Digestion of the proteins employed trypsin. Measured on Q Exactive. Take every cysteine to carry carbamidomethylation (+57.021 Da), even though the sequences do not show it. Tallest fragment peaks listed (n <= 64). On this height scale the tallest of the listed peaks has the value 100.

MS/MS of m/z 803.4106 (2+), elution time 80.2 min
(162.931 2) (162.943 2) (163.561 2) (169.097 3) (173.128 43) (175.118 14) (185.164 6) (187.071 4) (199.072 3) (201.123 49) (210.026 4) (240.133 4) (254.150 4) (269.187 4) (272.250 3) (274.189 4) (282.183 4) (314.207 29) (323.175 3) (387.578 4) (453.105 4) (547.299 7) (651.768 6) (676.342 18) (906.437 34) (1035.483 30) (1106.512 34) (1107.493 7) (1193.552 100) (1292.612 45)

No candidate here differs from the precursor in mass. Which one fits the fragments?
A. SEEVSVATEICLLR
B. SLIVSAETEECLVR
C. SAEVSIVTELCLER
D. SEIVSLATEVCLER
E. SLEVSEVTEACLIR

B, sequence SLIVSAETEECLVR. Looking at matched b and y ions, we get 1 for A, 11 for B, 1 for C, 3 for D and 2 for E.

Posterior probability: 99%
Annotation:
mz,ion
175.118,y1
274.189,y2
547.299,y4
676.342,y5
906.437,y7
1035.483,y8
1106.512,y9
1193.552,y10
1292.612,y11
201.123,b2
314.207,b3
173.128,a2